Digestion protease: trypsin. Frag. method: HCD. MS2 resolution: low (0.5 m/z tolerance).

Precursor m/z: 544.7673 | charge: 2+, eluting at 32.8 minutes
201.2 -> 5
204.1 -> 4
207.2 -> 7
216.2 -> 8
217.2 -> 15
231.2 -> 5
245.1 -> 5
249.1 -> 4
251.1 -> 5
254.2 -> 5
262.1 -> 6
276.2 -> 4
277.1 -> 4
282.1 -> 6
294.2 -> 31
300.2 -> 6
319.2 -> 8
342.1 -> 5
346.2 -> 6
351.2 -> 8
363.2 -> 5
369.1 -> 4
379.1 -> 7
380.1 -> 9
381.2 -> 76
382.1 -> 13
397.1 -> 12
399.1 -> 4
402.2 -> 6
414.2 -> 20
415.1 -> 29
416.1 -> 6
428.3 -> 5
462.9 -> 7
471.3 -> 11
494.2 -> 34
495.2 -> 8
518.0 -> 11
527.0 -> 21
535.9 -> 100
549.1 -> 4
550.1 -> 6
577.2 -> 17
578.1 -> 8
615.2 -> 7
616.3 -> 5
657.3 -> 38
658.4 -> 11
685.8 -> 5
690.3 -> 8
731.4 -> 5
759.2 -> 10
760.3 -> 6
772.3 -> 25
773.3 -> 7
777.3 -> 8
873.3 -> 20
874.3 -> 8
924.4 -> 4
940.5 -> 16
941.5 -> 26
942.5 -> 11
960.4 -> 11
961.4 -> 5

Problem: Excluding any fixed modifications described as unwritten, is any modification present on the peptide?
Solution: Modifications to report: none.

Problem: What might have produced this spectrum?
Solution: QSTDYISFK (confidence 0.99)

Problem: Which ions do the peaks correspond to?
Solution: 216.2 is b2, 276.2 is y2-H2O, 294.2 is y2, 300.2 is b3-NH3, 363.2 is y3-H2O, 381.2 is y3, 382.1 is y3 M+1, 414.2 is b4-H2O, 415.1 is b4-NH3, 416.1 is b4-NH3 M+1, 494.2 is y4, 495.2 is y4 M+1, 535.9 is parent-H2O++, 577.2 is b5-H2O, 657.3 is y5, 658.4 is y5 M+1, 690.3 is b6-H2O, 772.3 is y6, 773.3 is y6 M+1, 777.3 is b7-H2O, 873.3 is y7, 874.3 is y7 M+1, 924.4 is b8-H2O, 960.4 is y8, 961.4 is y8 M+1

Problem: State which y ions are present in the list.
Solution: y2, y3, y4, y5, y6, y7 and y8.

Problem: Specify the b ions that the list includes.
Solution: b2.